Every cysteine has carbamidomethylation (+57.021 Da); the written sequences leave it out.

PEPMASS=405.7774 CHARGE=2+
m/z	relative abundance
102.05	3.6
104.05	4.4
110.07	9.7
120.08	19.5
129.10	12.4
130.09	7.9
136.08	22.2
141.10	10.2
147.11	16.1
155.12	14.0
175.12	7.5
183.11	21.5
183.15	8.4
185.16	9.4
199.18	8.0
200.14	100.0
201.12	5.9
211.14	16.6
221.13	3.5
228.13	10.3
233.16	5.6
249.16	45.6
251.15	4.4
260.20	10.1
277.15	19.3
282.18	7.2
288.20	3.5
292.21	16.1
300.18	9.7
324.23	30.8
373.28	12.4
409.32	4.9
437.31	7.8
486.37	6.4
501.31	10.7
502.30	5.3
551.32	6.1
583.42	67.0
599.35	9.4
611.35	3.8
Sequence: NIPILIK
Match confidence: 70%
Alternatives: NIPIIIK (25%)
Precursor neutral mass: 809.540 Da
Annotated peaks, assuming the first: 129.10 -> y1-H2O+, 130.09 -> y1-NH3+, 147.11 -> y1+, 183.15 -> int(IP-CO), 200.14 -> a2+, 211.14 -> int(IP), 228.13 -> b2+, 260.20 -> y2+, 292.21 -> y5++, 324.23 -> int(IPI), 373.28 -> y3+, 437.31 -> int(IPIL), 486.37 -> y4+, 583.42 -> y5+

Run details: The digestion used trypsin. These are HCD spectra acquired on Orbitrap Exploris 480.